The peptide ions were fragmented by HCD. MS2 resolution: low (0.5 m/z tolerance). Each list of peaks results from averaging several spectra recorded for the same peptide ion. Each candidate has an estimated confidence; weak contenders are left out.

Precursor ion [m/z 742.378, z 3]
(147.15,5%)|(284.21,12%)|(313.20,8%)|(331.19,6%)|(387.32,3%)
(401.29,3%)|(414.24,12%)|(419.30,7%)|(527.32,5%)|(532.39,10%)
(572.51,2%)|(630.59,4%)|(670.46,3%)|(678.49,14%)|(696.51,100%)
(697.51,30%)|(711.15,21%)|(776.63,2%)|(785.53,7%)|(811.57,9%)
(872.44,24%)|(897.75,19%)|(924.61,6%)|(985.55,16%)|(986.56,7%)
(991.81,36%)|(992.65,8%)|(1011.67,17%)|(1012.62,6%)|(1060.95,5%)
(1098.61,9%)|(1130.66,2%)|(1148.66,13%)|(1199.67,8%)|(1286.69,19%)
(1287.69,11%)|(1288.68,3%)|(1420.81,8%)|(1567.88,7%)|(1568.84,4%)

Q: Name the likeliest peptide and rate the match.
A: NESTLIFGSQHSLDPHTTIK [99%]

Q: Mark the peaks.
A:
ion	m/z
y(1)	147.15
b(3)-H2O	313.20
b(3)	331.19
b(4)-H2O	414.24
b(5)-H2O	527.32
y(6)-H2O	678.49
y(6)	696.51
y(6) isotope	697.51
y(13)++	711.15
y(7)	811.57
y(16)++	897.75
y(8)	924.61
y(18)++	991.81
y(9)	1011.67
y(9) isotope	1012.62
y(10)-H2O	1130.66
y(10)	1148.66
y(13)	1420.81
y(14)	1567.88
y(14) isotope	1568.84